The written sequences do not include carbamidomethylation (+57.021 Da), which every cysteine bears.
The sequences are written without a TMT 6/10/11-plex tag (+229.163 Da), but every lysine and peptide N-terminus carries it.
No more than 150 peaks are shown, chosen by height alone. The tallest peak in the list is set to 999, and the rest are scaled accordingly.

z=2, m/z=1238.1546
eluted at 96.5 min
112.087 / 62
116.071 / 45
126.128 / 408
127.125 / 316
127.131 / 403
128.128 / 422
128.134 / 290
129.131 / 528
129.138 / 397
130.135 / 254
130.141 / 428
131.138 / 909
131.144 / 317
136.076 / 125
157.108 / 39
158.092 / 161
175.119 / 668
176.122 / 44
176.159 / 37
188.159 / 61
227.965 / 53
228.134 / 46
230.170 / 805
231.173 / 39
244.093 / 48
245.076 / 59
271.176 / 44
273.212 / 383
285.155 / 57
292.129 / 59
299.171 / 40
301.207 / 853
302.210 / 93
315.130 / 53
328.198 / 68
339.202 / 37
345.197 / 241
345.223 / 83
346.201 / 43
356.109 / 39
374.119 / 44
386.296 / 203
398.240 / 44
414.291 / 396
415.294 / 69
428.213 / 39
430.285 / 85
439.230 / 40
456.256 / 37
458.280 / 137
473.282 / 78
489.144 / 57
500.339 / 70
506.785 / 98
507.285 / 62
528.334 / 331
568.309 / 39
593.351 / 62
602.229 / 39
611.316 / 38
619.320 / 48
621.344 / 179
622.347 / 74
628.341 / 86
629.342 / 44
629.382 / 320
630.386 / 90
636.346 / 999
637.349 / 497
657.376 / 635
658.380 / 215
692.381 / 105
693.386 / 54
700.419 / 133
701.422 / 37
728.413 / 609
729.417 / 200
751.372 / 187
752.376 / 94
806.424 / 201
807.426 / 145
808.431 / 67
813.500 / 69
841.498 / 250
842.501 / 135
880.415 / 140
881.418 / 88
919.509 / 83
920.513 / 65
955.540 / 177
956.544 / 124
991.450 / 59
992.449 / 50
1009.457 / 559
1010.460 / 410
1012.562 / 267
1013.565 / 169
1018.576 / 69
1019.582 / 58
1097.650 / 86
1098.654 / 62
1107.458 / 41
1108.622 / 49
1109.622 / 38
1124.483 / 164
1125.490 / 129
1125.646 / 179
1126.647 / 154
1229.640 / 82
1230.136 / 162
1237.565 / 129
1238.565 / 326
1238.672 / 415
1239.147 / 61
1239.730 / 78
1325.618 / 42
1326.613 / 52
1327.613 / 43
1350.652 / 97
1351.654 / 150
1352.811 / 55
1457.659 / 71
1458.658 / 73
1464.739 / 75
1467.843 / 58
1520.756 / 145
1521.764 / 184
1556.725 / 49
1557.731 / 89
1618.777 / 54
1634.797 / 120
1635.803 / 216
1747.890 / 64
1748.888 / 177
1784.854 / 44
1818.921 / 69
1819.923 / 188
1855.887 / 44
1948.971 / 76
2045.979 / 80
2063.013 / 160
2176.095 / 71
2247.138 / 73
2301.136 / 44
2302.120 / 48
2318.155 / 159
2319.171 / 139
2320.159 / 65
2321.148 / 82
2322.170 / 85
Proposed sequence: AINEALNGLLIDEEDYQGLR - 99%
Modified residues: only the fixed ones | Molecular formula: C105[13C]4H176N27[15N]O37 | Calculated monoisotopic mass: 2474.2856 Da | Share of listed intensity explained: 77% | Cleavages seen: 17 of 19 | Protein: Clathrin heavy chain (Chc, P29742) | Position in protein: 1463-1482 | Protein's organism: Drosophila melanogaster
Peak identities: {"112.087": "Imm-R-NH3", "126.128": "tag reporter", "127.125": "tag reporter", "127.131": "tag reporter", "128.128": "tag reporter", "128.134": "tag reporter", "129.131": "tag reporter", "129.138": "tag reporter", "130.135": "tag reporter", "130.141": "tag reporter", "131.138": "tag reporter", "131.144": "tag reporter", "136.076": "Imm-Y", "157.108": "y1-H2O", "158.092": "y1-NH3", "175.119": "y1", "176.122": "y1 M+1", "228.134": "int IN", "230.170": "cleaved tag", "231.173": "cleaved tag M+1", "244.093": "int NE", "245.076": "int DE", "271.176": "y2-NH3", "273.212": "a1", "285.155": "int LNG", "292.129": "int YQ", "299.171": "int ALN", "301.207": "b1", "302.210": "b1 M+1", "315.130": "int NEA", "328.198": "y3-NH3", "345.223": "y3", "356.109": "int DEE-H2O", "374.119": "int DEE", "386.296": "a2", "398.240": "int LNGL", "414.291": "b2", "415.294": "b2 M+1", "428.213": "int INEA", "456.256": "y4-NH3", "473.282": "y4", "489.144": "int DEED", "500.339": "a3", "528.334": "b3", "619.320": "y5-NH3", "629.382": "a4", "630.386": "a4 M+1", "636.346": "y5", "637.349": "y5 M+1", "657.376": "b4", "658.380": "b4 M+1", "700.419": "a5", "701.422": "a5 M+1", "728.413": "b5", "729.417": "b5 M+1", "751.372": "y6", "752.376": "y6 M+1", "813.500": "a6", "841.498": "b6", "842.501": "b6 M+1", "880.415": "y7", "881.418": "y7 M+1", "955.540": "b7", "956.544": "b7 M+1", "991.450": "y8-H2O", "992.449": "y8-H2O M+1", "1009.457": "y8", "1010.460": "y8 M+1", "1012.562": "b8", "1013.565": "b8 M+1", "1097.650": "a9", "1098.654": "a9 M+1", "1107.458": "y9-NH3", "1108.622": "b9-NH3", "1109.622": "b9-NH3 M+1", "1124.483": "y9", "1125.490": "y9 M+1", "1125.646": "b9", "1126.647": "b9 M+1", "1229.640": "precursor-NH3++", "1230.136": "precursor-NH3++ M+1", "1350.652": "y11", "1351.654": "y11 M+1", "1520.756": "y13", "1521.764": "y13 M+1", "1634.797": "y14", "1635.803": "y14 M+1", "1747.890": "y15", "1818.921": "y16"}

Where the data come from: The sample was prepared from Drosophila melanogaster. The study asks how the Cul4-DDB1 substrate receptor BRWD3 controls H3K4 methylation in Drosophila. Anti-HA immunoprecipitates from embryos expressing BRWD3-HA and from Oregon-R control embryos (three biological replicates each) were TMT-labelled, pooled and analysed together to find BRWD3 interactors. Recorded for this sample: material: embryos; time: 18-24 h after egg laying; extract: anti-HA immunoprecipitation; mixed conditions: BRWD3-HA IP and Oregon-R control IP, 3 replicates each. Proteins were digested with trypsin. MS/MS on Orbitrap Fusion, fragmentation by HCD.